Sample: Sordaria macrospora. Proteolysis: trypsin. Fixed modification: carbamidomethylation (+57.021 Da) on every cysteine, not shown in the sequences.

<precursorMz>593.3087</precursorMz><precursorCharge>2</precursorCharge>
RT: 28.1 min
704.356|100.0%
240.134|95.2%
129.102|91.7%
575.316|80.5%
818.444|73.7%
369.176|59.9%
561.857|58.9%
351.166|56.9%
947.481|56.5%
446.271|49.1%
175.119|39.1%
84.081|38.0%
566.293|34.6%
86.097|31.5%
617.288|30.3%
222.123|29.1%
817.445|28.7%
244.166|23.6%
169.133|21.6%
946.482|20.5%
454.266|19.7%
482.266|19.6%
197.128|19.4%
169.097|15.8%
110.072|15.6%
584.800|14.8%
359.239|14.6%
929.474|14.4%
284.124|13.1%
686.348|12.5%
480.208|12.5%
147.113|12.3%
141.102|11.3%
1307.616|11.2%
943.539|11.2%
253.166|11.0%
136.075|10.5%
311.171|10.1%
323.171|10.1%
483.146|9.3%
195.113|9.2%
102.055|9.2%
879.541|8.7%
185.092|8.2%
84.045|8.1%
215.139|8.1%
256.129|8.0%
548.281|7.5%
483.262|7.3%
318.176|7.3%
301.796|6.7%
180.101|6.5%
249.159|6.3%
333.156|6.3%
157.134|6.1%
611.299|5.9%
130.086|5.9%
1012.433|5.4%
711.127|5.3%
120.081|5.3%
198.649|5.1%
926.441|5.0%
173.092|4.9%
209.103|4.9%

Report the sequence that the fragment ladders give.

Since the precursor at m/z 593.3087 has charge 2+, its neutral mass is 1184.603 Da.

y series, read from the C-terminus, beginning at water plus a proton (19.018):
y1 175.119: +156.101 = R
y3 359.239: +184.120 = perhaps A + L/I (order unknown)
y4 446.271: +87.032 = S
y5 575.316: +129.045 = E
y6 704.356: +129.040 = E
y7 817.445: +113.089 = L/I
y8 946.482: +129.037 = E
MH+ - last y ion: 239.13 = an unread stretch

Stepping through the b ions from the N-terminus, beginning from a proton (1.007):
b? 240.134: +239.127 = an unread stretch
b? 369.176: +129.042 = E
b? 611.299: +242.123 = perhaps E + L/I, or K + N (order unknown)

Result: [239.127 Da]ELEES[184.120 Da]R, incomplete where a mass is shown. Each L may be isoleucine.

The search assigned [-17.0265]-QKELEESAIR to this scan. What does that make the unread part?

The gap of 239.127 is [-17.0265]-QK, calculated 239.127.
The gap of 184.120 is AI, calculated 184.121.
Peptide mass: 1184.604 Da (calculated).

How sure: near certain
Matched peaks: a1 = 84.05 | imm(K-NH3) = 84.08 | imm(L/I) = 86.10 | imm(E) = 102.06 | y1 = 175.12 | b2-H2O = 222.12 | b2 = 240.13 | b3-H2O = 351.17 | y3 = 359.24 | b3 = 369.18 | y4 = 446.27 | y5 = 575.32 | precursor-NH3²⁺ = 584.80 | b5 = 611.30 | y6-H2O = 686.35 | y6 = 704.36 | y7 = 817.45 | y8 = 946.48